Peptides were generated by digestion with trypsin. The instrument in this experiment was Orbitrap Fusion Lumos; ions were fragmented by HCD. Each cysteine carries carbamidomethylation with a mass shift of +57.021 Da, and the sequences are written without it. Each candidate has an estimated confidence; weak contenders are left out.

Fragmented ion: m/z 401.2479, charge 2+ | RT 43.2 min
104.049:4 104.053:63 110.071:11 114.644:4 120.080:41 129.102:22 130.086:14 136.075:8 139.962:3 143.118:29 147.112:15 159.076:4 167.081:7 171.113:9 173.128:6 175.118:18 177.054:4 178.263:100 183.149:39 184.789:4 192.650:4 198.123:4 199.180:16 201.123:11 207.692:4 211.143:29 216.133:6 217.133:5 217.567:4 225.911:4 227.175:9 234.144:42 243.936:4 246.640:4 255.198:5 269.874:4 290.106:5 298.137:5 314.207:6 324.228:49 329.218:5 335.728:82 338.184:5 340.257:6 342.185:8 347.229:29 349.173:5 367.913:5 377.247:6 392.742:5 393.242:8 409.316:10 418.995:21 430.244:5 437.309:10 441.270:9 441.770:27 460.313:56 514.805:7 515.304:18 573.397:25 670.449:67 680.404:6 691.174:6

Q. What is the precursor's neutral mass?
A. Result 800.481 Da; calc: (m/z − 1.00728) × 2.

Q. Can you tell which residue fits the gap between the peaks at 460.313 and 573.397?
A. The gap comes to 113.084. The residue that fits is leucine or isoleucine (L/I), residue mass 113.084.

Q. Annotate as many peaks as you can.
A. y1 +K at 147.11, y2 +S at 234.14, y3 +I at 347.23, y4 +L at 460.31, y5 +I at 573.40, y6 +P at 670.45, y6²⁺ at 335.73, b3 +MPI at 342.19, y1-H2O at 129.10, y1-NH3 at 130.09, y2-H2O at 216.13, y3-H2O at 329.22, internal LIS at 314.21, internal PIL at 324.23, internal ILI at 340.26, internal PILI at 437.31, imm M at 104.05

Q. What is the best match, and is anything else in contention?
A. MPILISK
Certainty: confident